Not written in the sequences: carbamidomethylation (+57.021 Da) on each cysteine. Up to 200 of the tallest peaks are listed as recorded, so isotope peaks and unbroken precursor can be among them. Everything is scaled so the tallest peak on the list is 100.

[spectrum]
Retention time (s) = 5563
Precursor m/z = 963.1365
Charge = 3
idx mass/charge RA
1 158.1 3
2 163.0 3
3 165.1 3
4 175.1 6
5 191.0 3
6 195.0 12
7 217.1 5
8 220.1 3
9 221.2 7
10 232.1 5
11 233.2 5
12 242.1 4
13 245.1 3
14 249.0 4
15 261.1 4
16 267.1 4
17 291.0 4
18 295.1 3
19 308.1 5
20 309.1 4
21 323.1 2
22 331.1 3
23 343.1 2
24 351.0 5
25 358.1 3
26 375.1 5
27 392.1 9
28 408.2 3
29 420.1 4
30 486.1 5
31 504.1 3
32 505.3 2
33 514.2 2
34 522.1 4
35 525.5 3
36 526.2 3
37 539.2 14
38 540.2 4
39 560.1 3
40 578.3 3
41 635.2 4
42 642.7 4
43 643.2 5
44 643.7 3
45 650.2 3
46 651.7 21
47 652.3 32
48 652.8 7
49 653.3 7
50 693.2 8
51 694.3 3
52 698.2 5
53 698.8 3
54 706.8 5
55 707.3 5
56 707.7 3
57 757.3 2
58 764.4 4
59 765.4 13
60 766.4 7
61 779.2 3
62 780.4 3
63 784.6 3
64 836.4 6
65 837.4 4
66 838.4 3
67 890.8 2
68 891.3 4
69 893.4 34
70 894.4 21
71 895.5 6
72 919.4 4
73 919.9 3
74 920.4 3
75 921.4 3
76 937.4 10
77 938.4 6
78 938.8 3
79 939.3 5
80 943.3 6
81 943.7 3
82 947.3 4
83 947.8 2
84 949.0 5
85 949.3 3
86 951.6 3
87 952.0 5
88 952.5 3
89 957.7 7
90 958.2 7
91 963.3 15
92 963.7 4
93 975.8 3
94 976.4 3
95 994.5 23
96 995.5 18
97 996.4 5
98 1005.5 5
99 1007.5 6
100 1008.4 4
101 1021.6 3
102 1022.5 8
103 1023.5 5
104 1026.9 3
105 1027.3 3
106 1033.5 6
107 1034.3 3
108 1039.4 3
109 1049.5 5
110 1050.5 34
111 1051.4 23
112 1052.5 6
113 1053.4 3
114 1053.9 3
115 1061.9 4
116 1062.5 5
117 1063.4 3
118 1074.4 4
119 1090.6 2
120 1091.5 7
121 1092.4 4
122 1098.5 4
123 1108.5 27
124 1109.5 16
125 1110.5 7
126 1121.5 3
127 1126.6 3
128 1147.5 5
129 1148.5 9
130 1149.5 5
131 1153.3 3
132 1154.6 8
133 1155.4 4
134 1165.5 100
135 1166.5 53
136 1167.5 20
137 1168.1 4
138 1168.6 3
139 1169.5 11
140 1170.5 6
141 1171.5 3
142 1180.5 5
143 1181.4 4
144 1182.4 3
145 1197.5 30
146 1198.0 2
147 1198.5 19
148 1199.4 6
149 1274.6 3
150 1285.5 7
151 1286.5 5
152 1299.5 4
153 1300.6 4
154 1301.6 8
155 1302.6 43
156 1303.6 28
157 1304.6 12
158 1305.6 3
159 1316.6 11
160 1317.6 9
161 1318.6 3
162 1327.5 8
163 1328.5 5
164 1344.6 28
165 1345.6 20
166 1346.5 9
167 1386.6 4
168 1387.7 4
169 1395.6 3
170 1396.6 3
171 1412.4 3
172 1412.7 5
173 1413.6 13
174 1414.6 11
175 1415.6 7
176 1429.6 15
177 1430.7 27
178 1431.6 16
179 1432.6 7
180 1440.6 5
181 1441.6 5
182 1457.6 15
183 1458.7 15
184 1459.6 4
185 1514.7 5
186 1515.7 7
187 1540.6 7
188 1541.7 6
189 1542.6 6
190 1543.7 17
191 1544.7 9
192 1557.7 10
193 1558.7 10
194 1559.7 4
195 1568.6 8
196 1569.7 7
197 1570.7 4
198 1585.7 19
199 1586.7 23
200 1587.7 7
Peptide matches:
  (carb)-FCADRPFLFFIQHGNTGAILFCGR (weak, 55%)
Labelled peaks: y11 (1165.5), y11 iso1 (1166.5), y12 (1302.6), b8 (1050.5), y8 (893.4), y5 (652.3), b9 (1197.5), y12 iso1 (1303.6), b10 (1344.6), y10 (1108.5), y13 (1430.7), y9 (994.5), b12 iso1 (1586.7), b8 iso1 (1051.4), y8 iso1 (894.4), b10 iso1 (1345.6), b12 (1585.7), y9 iso1 (995.5), y14 (1543.7), y10 iso1 (1109.5), y13 iso1 (1431.6), b11 iso1 (1458.7), a11 (1429.6), b11 (1457.6), y4 (539.2), y6 (765.4), y13-NH3 (1413.6), y13-NH3 iso1 (1414.6), a10 (1316.6), b7 (937.4), y11-NH3 (1148.5), y3 (392.1), y14 iso1 (1544.7), b5 (693.2), y6 iso1 (766.4), y7 (836.4), y1 (175.1), y11-NH3 iso1 (1149.5), y2 (232.1), b2 (351.0), y4 iso1 (540.2), y7 iso1 (837.4), a1 (163.0), b1 (191.0), b5 iso1 (694.3), a2 (323.1)

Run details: For digestion, trypsin was used. Fragmentation method: HCD. MS2 resolution: low (0.5 m/z tolerance).